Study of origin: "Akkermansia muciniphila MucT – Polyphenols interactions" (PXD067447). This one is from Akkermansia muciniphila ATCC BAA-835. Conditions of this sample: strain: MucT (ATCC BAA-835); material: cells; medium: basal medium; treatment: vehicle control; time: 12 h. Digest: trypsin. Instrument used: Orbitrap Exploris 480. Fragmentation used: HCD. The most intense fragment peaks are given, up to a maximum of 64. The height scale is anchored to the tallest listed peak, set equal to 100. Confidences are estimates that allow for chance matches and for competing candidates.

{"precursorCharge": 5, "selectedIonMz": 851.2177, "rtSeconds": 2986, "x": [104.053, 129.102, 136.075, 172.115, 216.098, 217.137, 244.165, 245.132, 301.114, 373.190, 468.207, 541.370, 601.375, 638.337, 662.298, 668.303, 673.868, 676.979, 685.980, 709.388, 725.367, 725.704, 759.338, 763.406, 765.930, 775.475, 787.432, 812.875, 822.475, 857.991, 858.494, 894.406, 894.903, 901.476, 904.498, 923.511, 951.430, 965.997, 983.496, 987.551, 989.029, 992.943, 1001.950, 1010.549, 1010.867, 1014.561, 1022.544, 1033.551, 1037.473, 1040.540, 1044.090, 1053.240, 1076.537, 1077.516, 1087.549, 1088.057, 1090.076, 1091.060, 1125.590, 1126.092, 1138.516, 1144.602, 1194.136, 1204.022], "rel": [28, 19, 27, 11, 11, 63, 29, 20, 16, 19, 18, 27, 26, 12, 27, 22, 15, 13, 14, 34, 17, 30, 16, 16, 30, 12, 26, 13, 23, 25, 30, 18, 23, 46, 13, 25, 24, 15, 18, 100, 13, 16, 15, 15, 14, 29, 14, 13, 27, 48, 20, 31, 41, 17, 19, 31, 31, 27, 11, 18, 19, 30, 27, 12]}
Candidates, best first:
1. SQKEDGSIFNRGMSSYNTAVCMMALLAANKEEYAPAILK 0.99
Molecular formula: C183H295N49O59S4
Theoretical neutral mass: 4251.0473 Da
Backbone bonds with an ion: 18 of 38
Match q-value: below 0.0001
Protein: Cycloartenol synthase-like protein (Amuc_0525, B2UNZ3)
Residues: 105-143
Neutral mass: 4251.052 Da
Order not fixed by the main ion series: S1-Q2, K3-F9, N10-S15, A28-K30, Y33-A34, P35-K39
Annotated peaks: 104.05 = Imm-M, 129.10 = y1-H2O, 136.08 = Imm-Y, 216.10 = b2, 541.37 = y5, 668.30 = b18+++, 673.87 = y12++, 709.39 = y13++, 759.34 = b21+++, 765.93 = y14++, 775.48 = y7, 812.88 = b15++, 822.48 = y15++, 857.99 = y16++, 858.49 = y16++ iso1, 894.41 = b16++, 894.90 = b16++ iso1, 923.51 = y17++, 951.43 = b17++, 989.03 = y18++, 992.94 = b18-H2O++, 1001.95 = b18++, 1033.55 = y9, 1037.47 = b19++, 1040.54 = y19++, 1087.55 = y30+++, 1090.08 = y20++, 1125.59 = y21++, 1126.09 = y21++ iso1, 1138.52 = b21++, 1204.02 = b22++
Probable co-eluting peptide: MIQLDEPVLREHYAHILDLVINGEPLFPK (4+), giving 244.17 = y2, 245.13 = b2, 373.19 = b3, 601.38 = y5, 787.43 = y7, 901.48 = y8, 1014.56 = y9